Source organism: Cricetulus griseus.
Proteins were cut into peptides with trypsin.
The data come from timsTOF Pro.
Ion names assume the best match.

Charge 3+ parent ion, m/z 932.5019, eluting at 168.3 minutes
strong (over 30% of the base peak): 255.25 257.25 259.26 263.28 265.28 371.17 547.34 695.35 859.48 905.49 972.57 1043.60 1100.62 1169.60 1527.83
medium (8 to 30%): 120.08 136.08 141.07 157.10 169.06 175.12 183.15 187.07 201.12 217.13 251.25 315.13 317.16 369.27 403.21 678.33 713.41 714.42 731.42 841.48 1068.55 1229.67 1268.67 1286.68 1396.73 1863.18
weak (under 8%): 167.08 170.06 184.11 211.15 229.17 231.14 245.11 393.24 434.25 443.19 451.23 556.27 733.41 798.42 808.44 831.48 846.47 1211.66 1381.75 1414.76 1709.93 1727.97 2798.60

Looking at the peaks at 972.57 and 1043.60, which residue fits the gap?
The two peaks differ by 71.03; this matches alanine (A), residue mass 71.04.

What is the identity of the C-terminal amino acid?
The residue is arginine (R).

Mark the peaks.
175.12 [y1 +R]; 451.23 [y3 +EF]; 695.35 [y5 +PF]; 808.44 [y6 +L]; 905.49 [y7 +P]; 1068.55 [y8 +Y]; 1169.60 [y9 +T]; 1268.67 [y10 +V]; 1381.75 [y11 +L]; 434.25 [b1 +[TMTpro]-E]; 547.34 [b2 +L]; 731.42 [b4 +PS]; 859.48 [b5 +Q]; 972.57 [b6 +L]; 1043.60 [b7 +A]; 1100.62 [b8 +G]; 1229.67 [b9 +E]; 1286.68 [b10 +G]; 1414.76 [b11 +Q]; 1527.83 [b12 +L]; 678.33 [y5-NH3]; 713.41 [b4-H2O]; 841.48 [b5-H2O]; 1211.66 [b9-H2O]; 1396.73 [b11-H2O]; 1709.93 [b14-H2O]; 831.48 [a5]; 183.15 [internal LP-CO]; 201.12 [internal VT]; 211.15 [internal LP]; 120.08 [immonium F]; 136.08 [immonium Y]

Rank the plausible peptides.
[TMTpro]-ELPSQLAGEGQLVTYPLPFEFR (99%)

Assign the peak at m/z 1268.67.
Identity of m/z 1268.67: y10 - the last 10 residues (VTYPLPFEFR), charge 1+.

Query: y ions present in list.
y1, y3, y5, y6, y7, y8, y9, y10 and y11.

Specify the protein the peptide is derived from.
Magnesium transporter (I79_008735, G3HDW8), residues 169 to 190; the same sequence is also encoded elsewhere (other genes: 1).